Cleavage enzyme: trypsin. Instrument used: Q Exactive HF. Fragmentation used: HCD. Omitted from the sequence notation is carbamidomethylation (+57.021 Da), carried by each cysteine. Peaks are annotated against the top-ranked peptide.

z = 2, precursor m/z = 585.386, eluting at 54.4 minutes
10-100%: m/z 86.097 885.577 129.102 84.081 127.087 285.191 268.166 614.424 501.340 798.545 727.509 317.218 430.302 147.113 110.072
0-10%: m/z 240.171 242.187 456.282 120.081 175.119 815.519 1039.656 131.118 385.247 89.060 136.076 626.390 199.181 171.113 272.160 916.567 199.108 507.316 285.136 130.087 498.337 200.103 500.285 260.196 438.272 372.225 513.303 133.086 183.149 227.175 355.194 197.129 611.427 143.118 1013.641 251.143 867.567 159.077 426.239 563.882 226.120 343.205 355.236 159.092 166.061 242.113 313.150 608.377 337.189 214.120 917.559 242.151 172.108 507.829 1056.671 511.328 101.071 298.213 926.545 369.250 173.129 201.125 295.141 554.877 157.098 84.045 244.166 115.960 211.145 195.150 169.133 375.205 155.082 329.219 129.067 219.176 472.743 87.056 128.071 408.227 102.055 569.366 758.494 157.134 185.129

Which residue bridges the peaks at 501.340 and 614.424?
Difference 113.084, in line with leucine or isoleucine (L/I) (residue mass 113.084).

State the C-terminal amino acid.
Residue: lysine (K).

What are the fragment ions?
[(147.113, "y1+"), (260.196, "y2+"), (317.218, "y3+"), (430.302, "y4+"), (501.340, "y5+"), (614.424, "y6+"), (727.509, "y7+"), (798.545, "y8+"), (885.577, "y9+"), (1056.671, "y10+"), (285.191, "b2+"), (372.225, "b3+"), (129.102, "y1-H2O+"), (130.087, "y1-NH3+"), (242.187, "y2-H2O+"), (867.567, "y9-H2O+"), (1039.656, "y10-NH3+"), (268.166, "b2-NH3+"), (355.194, "b3-NH3+"), (426.239, "b4-NH3+"), (143.118, "int LG-CO"), (157.134, "int AL-CO"), (159.077, "int SA"), (171.113, "int LG"), (185.129, "int AL"), (199.181, "int LL-CO"), (227.175, "int LL"), (242.151, "int ALG"), (272.160, "int SAL"), (298.213, "int ALL"), (355.236, "int LALG"), (369.250, "int ALLA"), (385.247, "int SALL"), (84.081, "K-NH3 immonium"), (86.097, "L/I immonium")]

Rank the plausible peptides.
LK[+43.0058]SALLALGLK
Confidence in the match: very likely
Alternatives: nothing close

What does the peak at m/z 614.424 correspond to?
That's y6+ at m/z 614.424, in other words the last 6 residues (LALGLK), charge 1+.

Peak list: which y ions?
y1, y2, y3, y4, y5, y6, y7, y8, y9 and y10.